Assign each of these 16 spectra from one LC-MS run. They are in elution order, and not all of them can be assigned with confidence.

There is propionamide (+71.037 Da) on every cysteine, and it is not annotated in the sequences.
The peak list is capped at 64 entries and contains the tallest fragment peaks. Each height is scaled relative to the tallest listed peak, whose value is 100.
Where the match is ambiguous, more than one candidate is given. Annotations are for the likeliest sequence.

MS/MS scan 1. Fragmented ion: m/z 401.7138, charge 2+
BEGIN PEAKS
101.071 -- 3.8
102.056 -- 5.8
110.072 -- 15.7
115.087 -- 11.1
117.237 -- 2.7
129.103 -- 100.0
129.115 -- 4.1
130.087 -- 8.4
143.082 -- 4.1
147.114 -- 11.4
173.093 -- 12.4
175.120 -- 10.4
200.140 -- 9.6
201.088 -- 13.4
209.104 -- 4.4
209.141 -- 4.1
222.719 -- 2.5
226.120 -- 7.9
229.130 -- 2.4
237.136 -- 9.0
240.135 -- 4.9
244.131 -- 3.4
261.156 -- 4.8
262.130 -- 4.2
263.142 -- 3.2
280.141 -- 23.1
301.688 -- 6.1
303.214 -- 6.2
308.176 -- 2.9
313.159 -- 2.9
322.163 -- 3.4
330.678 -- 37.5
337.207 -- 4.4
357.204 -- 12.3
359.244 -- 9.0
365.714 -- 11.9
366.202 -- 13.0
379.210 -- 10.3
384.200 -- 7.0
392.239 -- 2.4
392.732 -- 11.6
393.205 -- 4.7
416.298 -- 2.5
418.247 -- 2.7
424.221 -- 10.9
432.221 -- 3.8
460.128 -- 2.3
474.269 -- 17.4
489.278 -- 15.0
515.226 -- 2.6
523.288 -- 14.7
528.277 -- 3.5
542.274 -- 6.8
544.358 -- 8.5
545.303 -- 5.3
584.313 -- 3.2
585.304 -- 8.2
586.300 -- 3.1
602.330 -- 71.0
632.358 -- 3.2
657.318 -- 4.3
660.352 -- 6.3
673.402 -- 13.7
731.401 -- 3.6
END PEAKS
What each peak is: 147.114 y1 | 261.156 y2 | 424.221 y3 | 523.288 y4 | 660.352 y5 | 330.678 y5++ | 143.082 b2 | 280.141 b3 | 379.210 b4 | 542.274 b5 | 129.103 y1-H2O | 130.087 y1-NH3 | 244.131 y2-NH3 | 322.163 y5-NH3++ | 262.130 b3-H2O | 115.087 a2 | 393.205 parent-NH3++ | 308.176 internal AHV | 110.072 immonium H
Candidates, best first:
- AAHVYNK (90%)
Elemental formula: C36H55N11O10
Calculated mass: 801.4133 Da
Protein: Radical SAM core domain-containing protein (SAMN02745219_00865, A0A1M6D8U2)
Protein positions: 388-394

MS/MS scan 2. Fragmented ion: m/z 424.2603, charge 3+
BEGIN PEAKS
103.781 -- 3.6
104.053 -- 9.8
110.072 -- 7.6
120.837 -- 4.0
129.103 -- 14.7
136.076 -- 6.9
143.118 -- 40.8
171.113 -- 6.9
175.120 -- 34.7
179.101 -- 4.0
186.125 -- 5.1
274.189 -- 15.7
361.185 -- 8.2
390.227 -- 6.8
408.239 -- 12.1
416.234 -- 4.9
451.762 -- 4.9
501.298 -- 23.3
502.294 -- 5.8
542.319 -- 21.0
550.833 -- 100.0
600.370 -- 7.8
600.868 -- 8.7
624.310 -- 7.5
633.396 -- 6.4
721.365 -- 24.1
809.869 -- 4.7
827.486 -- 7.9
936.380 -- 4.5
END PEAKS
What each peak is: 175.120 y1 | 274.189 y2 | 451.762 y7++ | 501.298 y8++ | 550.833 y9++ | 600.370 y10++ | 171.113 b2 | 542.319 y9-NH3++ | 143.118 a2 | 600.868 y10++ isotope
Candidates, best first:
- AVVVRTNKEVR (99%)
Elemental formula: C54H99N19O16
Calculated mass: 1269.7517 Da

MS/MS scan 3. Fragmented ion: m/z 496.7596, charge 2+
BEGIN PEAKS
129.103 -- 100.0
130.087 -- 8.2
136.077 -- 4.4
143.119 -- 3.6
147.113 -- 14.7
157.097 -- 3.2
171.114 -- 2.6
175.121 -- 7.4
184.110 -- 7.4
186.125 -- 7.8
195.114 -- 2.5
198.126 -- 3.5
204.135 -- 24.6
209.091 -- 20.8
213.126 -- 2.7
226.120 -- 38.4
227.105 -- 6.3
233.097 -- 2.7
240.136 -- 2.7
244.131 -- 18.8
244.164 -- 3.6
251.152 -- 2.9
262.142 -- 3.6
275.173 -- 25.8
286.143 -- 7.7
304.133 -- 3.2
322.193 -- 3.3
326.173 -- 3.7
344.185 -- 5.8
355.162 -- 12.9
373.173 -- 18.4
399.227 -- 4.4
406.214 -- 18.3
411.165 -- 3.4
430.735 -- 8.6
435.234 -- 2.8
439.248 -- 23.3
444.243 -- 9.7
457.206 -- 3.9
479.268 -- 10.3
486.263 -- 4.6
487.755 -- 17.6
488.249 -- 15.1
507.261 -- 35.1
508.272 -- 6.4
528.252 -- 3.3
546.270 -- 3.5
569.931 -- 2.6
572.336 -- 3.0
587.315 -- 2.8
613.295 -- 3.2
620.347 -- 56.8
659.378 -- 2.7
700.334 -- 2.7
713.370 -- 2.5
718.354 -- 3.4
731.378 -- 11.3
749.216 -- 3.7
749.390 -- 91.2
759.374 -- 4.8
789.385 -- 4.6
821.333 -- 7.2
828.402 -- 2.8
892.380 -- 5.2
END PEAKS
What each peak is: 147.113 y1 | 204.135 y2 | 275.173 y3 | 406.214 y4 | 507.261 y5 | 620.347 y6 | 749.390 y7 | 439.248 y8++ | 244.131 b2 | 373.173 b3 | 486.263 b4 | 718.354 b6 | 789.385 b7 | 129.103 y1-H2O | 130.087 y1-NH3 | 186.125 y2-H2O | 731.378 y7-H2O | 430.735 y8-NH3++ | 226.120 b2-H2O | 227.105 b2-NH3 | 355.162 b3-H2O | 700.334 b6-H2O | 828.402 b8-H2O | 487.755 parent-H2O++ | 488.249 parent-NH3++ | 233.097 internal TM | 304.133 internal TMA | 326.173 internal ELT-H2O | 344.185 internal ELT
Candidates, best first:
- DKELTMAGK (99%)
Elemental formula: C41H73N11O15S
Calculated mass: 991.5008 Da
Protein: Uncharacterized protein, MTH1187 family (SAMN02745219_00095, A0A1M6ACI9)
Protein positions: 83-91

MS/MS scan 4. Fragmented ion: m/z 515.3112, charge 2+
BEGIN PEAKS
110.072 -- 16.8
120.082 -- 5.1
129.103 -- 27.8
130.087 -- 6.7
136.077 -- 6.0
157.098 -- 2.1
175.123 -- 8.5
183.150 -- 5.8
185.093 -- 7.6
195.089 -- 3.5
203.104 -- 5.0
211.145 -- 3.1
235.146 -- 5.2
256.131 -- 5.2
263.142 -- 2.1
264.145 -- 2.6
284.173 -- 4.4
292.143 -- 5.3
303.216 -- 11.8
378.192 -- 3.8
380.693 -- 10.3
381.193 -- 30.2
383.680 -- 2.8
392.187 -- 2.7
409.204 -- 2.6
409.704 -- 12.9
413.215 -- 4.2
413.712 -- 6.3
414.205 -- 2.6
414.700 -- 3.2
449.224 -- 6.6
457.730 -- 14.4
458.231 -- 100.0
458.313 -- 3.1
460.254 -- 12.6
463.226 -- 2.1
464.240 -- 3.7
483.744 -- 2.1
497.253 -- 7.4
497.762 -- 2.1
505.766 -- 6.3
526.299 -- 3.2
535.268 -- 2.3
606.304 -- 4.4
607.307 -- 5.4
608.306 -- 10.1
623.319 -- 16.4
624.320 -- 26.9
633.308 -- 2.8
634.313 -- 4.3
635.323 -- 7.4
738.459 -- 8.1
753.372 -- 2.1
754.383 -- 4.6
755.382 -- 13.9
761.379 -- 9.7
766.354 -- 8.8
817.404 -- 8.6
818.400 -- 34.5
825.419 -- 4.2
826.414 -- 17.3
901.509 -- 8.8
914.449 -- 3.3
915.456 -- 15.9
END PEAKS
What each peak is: 284.173 y2 | 413.215 y3 | 526.299 y4 | 738.459 y6 | 901.509 y7 | 129.103 y1-H2O | 130.087 y1-NH3 | 110.072 immonium H | 136.077 immonium Y
Candidates, best first:
- KYLVLEHK (90%)
Elemental formula: C49H80N12O12
Calculated mass: 1028.6019 Da
Protein: Radical SAM family uncharacterized protein (SAMN02745219_01483, A0A1M6FIS1)
Protein positions: 572-579

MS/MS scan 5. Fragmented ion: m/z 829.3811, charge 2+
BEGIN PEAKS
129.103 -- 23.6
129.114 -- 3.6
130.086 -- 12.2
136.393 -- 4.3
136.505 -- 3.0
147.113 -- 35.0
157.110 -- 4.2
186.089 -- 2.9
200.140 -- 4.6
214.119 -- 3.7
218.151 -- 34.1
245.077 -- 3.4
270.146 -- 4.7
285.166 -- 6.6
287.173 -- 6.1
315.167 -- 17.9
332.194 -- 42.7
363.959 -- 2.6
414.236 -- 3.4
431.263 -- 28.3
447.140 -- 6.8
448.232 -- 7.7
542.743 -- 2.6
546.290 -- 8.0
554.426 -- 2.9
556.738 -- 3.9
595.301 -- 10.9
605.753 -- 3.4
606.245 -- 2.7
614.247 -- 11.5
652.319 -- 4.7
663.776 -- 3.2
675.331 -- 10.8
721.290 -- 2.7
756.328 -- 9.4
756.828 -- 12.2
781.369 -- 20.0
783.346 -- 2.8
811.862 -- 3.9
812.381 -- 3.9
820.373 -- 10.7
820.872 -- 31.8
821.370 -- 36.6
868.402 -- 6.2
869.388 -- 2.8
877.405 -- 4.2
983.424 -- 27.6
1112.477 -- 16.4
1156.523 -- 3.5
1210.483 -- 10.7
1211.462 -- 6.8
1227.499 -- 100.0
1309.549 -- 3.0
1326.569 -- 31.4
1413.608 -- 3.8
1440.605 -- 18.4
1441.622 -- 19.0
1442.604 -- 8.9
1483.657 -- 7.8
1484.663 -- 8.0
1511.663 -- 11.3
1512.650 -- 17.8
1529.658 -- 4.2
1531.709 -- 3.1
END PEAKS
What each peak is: 147.113 y1 | 218.151 y2 | 332.194 y3 | 431.263 y4 | 546.290 y5 | 675.331 y6 | 877.405 y8 | 285.166 b2 | 448.232 b3 | 595.301 b4 | 652.319 b5 | 781.369 b6 | 868.402 b7 | 983.424 b8 | 1112.477 b9 | 556.738 b9++ | 1227.499 b10 | 614.247 b10++ | 1326.569 b11 | 663.776 b11++ | 1440.605 b12 | 1511.663 b13 | 756.328 b13++ | 129.103 y1-H2O | 130.086 y1-NH3 | 200.140 y2-H2O | 315.167 y3-NH3 | 414.236 y4-NH3 | 1483.657 y13-H2O | 1210.483 b10-NH3 | 1309.549 b11-NH3 | 129.114 a1 | 820.373 parent-H2O++ | 820.872 parent-NH3++ | 186.089 internal NA | 214.119 internal VN | 245.077 internal DE | 447.140 internal SDED | 756.828 b13++ isotope | 821.370 parent-NH3++ isotope | 1484.663 y13-H2O isotope
Candidates, best first:
- RQYFGESDEDVNAK (99%)
Elemental formula: C70H104N20O27
Calculated mass: 1656.7380 Da
Protein: Triosephosphate isomerase (tpiA, A0A1M6C4Q7)
Protein positions: 99-112

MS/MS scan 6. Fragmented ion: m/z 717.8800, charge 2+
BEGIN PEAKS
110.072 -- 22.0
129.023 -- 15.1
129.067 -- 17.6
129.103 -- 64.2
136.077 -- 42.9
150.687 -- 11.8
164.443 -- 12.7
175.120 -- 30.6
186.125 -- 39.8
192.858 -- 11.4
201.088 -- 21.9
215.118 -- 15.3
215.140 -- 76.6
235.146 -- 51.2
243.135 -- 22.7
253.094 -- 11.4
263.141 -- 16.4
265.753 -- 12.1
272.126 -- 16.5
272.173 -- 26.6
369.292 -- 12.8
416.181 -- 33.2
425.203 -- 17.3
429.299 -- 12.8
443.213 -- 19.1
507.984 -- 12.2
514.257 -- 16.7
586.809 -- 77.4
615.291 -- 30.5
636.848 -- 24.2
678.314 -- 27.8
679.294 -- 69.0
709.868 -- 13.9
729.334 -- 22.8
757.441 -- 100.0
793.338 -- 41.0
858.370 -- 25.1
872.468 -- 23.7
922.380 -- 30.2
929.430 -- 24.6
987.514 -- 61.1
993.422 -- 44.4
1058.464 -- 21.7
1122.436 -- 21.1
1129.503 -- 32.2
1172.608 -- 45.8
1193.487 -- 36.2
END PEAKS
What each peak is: 175.120 y1 | 757.441 y6 | 872.468 y7 | 1172.608 y10 | 586.809 y10++ | 263.141 b2 | 678.314 b6 | 235.146 a2 | 416.181 internal GKDD | 136.077 immonium Y
Candidates, best first:
- YVGKDDPVCIVR (90%)
Elemental formula: C63H103N17O19S
Calculated mass: 1433.7337 Da
Looks chimeric with: EIAEAENPM[+15.9949]EMR [z=2] - 243.135 b2 | 443.213 b4 | 679.294 y5 | 793.338 y6 | 922.380 y7 | 993.422 y8

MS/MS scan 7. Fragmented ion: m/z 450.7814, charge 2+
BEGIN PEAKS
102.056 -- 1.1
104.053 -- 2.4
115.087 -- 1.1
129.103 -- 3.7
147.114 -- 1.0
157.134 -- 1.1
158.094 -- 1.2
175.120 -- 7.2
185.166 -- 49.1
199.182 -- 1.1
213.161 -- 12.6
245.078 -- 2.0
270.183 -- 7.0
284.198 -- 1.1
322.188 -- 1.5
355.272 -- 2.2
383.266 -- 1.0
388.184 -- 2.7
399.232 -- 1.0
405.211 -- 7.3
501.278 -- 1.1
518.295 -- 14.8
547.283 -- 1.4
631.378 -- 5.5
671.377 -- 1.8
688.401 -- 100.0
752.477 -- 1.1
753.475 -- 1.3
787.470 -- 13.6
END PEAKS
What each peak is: 175.120 y1 | 405.211 y3 | 518.295 y4 | 631.378 y5 | 688.401 y6 | 787.470 y7 | 213.161 b2 | 270.183 b3 | 383.266 b4 | 158.094 y1-NH3 | 388.184 y3-NH3 | 671.377 y6-NH3 | 185.166 a2 | 355.272 a4 | 284.198 internal GLI | 102.056 immonium E
Candidates, best first:
- LVGLITER (99%)
Elemental formula: C40H73N11O12
Calculated mass: 899.5440 Da
Protein: Acetoin utilization protein AcuB (SAMN02745219_02864, A0A1M6KF41)
Protein positions: 43-50

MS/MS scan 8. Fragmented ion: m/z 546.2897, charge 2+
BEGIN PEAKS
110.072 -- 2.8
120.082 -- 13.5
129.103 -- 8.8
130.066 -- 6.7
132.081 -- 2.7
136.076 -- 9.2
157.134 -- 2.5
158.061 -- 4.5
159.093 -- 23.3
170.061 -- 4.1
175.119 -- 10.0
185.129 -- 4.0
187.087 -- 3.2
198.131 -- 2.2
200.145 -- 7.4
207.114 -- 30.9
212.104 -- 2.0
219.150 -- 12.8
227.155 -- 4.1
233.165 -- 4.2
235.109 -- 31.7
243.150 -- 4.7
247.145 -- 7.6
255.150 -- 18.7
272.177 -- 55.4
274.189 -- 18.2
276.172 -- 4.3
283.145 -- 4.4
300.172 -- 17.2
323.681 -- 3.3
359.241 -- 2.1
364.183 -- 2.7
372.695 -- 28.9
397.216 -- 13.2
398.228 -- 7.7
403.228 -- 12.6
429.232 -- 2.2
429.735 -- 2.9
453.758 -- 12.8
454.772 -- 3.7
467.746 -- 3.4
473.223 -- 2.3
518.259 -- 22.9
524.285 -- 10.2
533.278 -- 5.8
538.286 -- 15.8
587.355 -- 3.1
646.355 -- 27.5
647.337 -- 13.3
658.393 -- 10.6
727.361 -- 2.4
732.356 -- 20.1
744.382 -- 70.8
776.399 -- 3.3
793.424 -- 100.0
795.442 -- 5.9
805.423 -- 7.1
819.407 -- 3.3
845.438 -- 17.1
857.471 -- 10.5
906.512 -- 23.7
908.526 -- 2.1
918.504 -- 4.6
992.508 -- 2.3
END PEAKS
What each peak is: 175.119 y1 | 732.356 y6 | 845.438 y7 | 992.508 y8 | 247.145 b2 | 219.150 a2 | 120.082 immonium F
Candidates, best first:
- VFIGEEIER (90%)
Elemental formula: C49H78N12O16
Calculated mass: 1090.5659 Da
Protein: Pyridinium-3,5-bisthiocarboxylic acid mononucleotide nickel insertion protein (larC, A0A6N7IRT5)
Protein positions: 233-241

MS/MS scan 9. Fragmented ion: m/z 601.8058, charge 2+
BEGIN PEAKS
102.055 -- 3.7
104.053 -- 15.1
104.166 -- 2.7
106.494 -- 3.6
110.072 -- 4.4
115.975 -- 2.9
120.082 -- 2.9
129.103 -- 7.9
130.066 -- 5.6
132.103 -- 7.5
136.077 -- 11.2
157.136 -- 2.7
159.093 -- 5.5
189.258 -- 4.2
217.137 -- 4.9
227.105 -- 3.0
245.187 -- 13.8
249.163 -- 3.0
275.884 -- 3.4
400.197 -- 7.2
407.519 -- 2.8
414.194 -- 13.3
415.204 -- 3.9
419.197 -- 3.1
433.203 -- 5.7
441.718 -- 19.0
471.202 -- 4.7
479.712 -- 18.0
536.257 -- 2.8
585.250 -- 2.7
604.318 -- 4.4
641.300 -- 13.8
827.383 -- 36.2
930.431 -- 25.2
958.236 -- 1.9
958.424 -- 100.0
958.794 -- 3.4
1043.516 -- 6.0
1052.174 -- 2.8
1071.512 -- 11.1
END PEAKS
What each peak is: 132.103 y1 | 245.187 y2 | 958.424 b9 | 1071.512 b10 | 102.055 immonium E | 104.053 immonium M
Candidates, best first:
- [-17.0265]-QM[+15.9949]ETVLGAEII (60%)

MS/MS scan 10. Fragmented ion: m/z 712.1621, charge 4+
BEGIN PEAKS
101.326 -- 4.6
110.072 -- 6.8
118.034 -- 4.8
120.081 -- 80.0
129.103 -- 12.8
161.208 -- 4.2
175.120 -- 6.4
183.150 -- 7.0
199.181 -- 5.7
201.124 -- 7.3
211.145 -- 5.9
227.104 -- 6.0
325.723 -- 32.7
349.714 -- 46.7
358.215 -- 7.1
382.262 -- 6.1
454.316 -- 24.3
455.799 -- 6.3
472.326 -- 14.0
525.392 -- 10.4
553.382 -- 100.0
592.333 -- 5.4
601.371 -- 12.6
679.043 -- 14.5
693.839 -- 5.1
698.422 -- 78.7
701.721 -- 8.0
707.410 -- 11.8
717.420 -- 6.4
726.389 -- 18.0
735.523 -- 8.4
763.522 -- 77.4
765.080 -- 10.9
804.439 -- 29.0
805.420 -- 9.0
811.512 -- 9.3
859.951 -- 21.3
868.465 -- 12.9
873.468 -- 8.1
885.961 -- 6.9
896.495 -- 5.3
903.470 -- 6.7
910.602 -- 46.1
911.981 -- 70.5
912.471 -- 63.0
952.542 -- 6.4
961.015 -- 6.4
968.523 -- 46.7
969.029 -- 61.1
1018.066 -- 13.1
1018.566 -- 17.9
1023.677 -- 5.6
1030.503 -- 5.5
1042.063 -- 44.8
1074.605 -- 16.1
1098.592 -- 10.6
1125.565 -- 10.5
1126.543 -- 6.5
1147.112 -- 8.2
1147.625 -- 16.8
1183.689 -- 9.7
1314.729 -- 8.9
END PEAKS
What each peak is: 175.120 y1 | 472.326 y4 | 601.371 y5 | 698.422 y6 | 349.714 y6++ | 811.512 y7 | 1183.689 y10 | 592.333 y10++ | 1314.729 y11 | 726.389 y12++ | 804.439 y14++ | 868.465 y15++ | 911.981 y16++ | 968.523 y17++ | 1042.063 y18++ | 1098.592 y19++ | 1147.112 y20++ | 765.080 y20+++ | 454.316 b4 | 553.382 b5 | 325.723 b6++ | 763.522 b7 | 382.262 b7++ | 910.602 b8 | 455.799 b8++ | 1023.677 b9 | 1018.066 b18++ | 679.043 b18+++ | 1074.605 b19++ | 859.951 y15-NH3++ | 903.470 y16-NH3++ | 525.392 a5 | 735.523 a7 | 183.150 internal PL-CO | 201.124 internal LS | 211.145 internal PL | 227.104 internal PE | 358.215 internal PLF | 110.072 immonium H | 120.081 immonium F | 969.029 y17++ isotope | 1018.566 b18++ isotope
Candidates, best first:
- RVVVVPLFLSQGVHMKEDIPEILAR (99%)
Elemental formula: C130H217N35O34S
Calculated mass: 2844.6048 Da
Protein: CbiX protein (SAMN02745219_00948, A0A1M6DKB4)
Protein positions: 63-87

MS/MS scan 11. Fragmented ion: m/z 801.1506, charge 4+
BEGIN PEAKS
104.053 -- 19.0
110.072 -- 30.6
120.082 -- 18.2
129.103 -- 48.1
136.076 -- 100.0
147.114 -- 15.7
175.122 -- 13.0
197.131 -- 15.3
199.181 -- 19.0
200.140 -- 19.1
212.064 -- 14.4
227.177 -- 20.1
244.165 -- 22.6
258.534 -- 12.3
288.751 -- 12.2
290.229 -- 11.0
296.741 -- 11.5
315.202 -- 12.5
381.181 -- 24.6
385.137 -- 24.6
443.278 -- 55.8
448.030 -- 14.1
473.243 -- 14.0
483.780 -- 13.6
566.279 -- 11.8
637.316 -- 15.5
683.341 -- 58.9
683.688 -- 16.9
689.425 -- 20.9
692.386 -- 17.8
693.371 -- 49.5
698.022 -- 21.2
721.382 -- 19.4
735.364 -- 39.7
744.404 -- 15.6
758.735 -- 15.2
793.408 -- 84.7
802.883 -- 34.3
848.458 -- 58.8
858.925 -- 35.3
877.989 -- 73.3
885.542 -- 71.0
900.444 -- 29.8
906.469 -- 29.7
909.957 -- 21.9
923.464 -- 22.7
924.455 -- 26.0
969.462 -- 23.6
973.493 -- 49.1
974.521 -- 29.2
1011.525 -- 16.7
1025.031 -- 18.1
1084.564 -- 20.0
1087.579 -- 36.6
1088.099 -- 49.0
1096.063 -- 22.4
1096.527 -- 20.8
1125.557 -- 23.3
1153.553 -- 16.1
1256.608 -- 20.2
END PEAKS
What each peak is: 147.114 y1 | 793.408 y7 | 924.455 y8 | 858.925 y15++ | 973.493 y17++ | 473.243 b4 | 735.364 b6 | 848.458 b7 | 1011.525 b8 | 1125.557 b9 | 1256.608 b10 | 129.103 y1-H2O | 721.382 y13-H2O++ | 104.053 immonium M | 110.072 immonium H | 136.076 immonium Y
Candidates, best first:
- KDQTYVLYNMTQEQLAHTLMPLGDYTK (90%)
Elemental formula: C142H221N35O45S2
Calculated mass: 3200.5522 Da
Protein: tRNA-specific 2-thiouridylase MnmA (mnmA, A0A1M6IDB0)
Protein positions: 152-178

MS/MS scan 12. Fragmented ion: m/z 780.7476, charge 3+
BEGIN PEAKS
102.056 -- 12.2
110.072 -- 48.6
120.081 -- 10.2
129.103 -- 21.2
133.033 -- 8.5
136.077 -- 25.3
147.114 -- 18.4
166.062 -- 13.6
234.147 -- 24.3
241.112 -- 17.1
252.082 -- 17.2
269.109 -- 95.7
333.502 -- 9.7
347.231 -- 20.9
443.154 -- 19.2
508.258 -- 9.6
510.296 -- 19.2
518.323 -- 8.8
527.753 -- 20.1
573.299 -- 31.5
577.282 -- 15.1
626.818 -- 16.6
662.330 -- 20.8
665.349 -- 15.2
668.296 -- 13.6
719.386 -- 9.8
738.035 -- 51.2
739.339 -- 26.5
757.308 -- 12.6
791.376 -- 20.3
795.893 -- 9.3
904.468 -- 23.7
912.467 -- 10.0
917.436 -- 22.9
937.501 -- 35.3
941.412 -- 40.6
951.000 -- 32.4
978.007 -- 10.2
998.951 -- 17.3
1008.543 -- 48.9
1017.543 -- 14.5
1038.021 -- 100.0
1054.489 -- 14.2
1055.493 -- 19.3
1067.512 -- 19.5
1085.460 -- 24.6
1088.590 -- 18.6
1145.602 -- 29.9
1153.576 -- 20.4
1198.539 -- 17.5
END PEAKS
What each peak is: 147.114 y1 | 347.231 y3 | 662.330 y6 | 791.376 y7 | 904.468 y8 | 1017.543 y9 | 1088.590 y10 | 941.412 b9 | 1054.489 b10 | 527.753 b10++ | 1153.576 b11 | 577.282 b11++ | 626.818 b12++ | 129.103 y1-H2O | 102.056 immonium E
Candidates, best first:
- RQPSADNGDIVVALLEDEATVK (90%)
Elemental formula: C99H166N28O37
Calculated mass: 2339.1969 Da
Protein: LexA repressor (lexA, A0A1M6BKH9)
Protein positions: 142-163
Looks chimeric with: MHCSNLAADALHAAIQDYLSK [z=3] - 234.147 y2 | 269.109 b2 | 443.154 b3 | 510.296 y4 | 937.501 y8 | 1008.543 y9 | 1085.460 b10 | 1145.602 y10 | 1198.539 b11

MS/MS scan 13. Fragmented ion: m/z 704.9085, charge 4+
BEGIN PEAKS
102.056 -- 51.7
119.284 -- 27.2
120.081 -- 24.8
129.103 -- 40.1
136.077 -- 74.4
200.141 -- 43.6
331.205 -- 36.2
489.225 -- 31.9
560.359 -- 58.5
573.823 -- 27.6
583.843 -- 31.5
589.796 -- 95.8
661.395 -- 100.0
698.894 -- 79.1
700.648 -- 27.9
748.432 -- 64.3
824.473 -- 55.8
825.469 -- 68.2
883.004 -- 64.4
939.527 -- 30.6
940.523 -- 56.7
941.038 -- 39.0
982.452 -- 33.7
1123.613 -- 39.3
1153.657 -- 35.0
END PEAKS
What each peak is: 560.359 y5 | 661.395 y6 | 331.205 y6++ | 824.473 y7 | 1123.613 y10 | 883.004 y16++ | 825.469 b7 | 939.527 b8 | 1153.657 b10 | 698.894 b12++ | 748.432 b13++ | 940.523 b17++ | 700.648 parent-NH3++++ | 102.056 immonium E | 136.077 immonium Y
Candidates, best first:
- RALEIIENITKDVVVGEIYTGKVTR (90%)
Elemental formula: C125H214N34O39
Calculated mass: 2815.5807 Da
Protein: Polyribonucleotide nucleotidyltransferase (pnp, A0A1M6B5I4)
Protein positions: 618-642

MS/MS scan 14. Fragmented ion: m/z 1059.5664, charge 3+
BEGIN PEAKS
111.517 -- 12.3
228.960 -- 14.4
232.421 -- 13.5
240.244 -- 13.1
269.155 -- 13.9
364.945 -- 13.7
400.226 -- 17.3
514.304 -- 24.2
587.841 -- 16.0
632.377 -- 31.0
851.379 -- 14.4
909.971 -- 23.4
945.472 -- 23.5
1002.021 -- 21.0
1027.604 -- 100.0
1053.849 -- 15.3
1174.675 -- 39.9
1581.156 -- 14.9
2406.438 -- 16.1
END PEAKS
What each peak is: 632.377 y5 | 1027.604 y9 | 514.304 y9++ | 1174.675 y10 | 587.841 y10++ | 400.226 b4 | 909.971 b16++ | 945.472 b17++ | 1002.021 b18++
Candidates, best first:
- KEAAPYMQKEEDVISVALFPQVAPQFLK (30%)
- KEAAPYMQKEEDVLSVALFPQVAPQFLK (30%)

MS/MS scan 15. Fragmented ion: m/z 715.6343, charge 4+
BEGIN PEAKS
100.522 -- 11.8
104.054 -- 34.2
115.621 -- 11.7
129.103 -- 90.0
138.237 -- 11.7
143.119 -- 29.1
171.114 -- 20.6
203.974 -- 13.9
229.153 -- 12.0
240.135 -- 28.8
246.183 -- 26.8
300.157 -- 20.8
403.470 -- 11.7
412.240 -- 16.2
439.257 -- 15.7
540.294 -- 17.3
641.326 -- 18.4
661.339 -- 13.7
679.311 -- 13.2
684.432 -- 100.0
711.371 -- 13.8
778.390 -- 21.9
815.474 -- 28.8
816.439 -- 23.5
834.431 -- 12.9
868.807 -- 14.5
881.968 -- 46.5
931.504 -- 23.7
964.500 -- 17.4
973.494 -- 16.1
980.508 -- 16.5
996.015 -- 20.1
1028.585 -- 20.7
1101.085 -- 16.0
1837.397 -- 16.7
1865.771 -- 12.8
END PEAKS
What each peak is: 246.183 y2 | 684.432 y6 | 815.474 y7 | 1028.585 y9 | 881.968 y15++ | 931.504 y16++ | 996.015 y17++ | 1101.085 y19++ | 973.494 b17++ | 129.103 y1-H2O | 229.153 y2-NH3 | 240.135 b2-H2O | 641.326 b6-H2O | 980.508 b9-H2O | 540.294 b10-H2O++ | 778.390 b14-NH3++ | 964.500 b17-H2O++ | 711.371 parent-NH3++++ | 439.257 internal PLEV | 104.054 immonium M
Candidates, best first:
- EKTGKDPLEVFEQAMKNVMPVLEVK (90%)
Elemental formula: C127H211N31O39S2
Calculated mass: 2858.4922 Da
Protein: Small ribosomal subunit protein uS7 (rpsG, A0A1M6LYQ8)
Protein positions: 52-76

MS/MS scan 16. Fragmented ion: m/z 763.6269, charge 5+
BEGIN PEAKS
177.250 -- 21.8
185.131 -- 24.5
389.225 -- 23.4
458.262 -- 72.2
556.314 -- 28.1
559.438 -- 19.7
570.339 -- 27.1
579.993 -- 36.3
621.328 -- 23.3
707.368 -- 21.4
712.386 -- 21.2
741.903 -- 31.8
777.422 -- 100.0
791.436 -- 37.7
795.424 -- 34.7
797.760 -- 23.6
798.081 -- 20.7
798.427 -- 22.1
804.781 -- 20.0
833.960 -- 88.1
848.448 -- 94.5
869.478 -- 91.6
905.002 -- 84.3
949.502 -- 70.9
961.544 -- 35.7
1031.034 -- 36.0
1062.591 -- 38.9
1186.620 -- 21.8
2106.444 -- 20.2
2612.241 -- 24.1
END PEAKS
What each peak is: 458.262 y4 | 621.328 y5 | 791.436 y7 | 848.448 y8 | 949.502 y9 | 1062.591 y10 | 741.903 b15++ | 777.422 b16++ | 833.960 b17++ | 556.314 b17+++ | 869.478 b18++ | 579.993 b18+++ | 905.002 b19++ | 961.544 b20++ | 185.131 internal AL
Candidates, best first:
- TADKAVILGGDRADVALAALETSTSVLILTGGLYPDVK (90%)
Elemental formula: C169H285N43O56
Calculated mass: 3813.0775 Da
Protein: DRTGG domain-containing protein (SAMN02745219_01242, A0A1M6EMC6)
Protein positions: 250-287

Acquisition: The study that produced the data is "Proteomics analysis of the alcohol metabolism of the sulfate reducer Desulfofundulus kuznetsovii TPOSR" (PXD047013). Derived from Desulfofundulus sp. TPOSR. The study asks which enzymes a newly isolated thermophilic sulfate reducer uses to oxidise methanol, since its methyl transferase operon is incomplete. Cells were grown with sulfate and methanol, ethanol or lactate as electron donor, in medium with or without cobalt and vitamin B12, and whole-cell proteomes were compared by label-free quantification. Conditions of this sample: strain: TPOSR (DSM 110707); genome: GCF_011393055.1; material: cells; treatment: lactate (20 mM) as electron donor; time: mid-exponential phase. The digest was prepared with trypsin. Measured on Orbitrap Exploris 480 (HCD).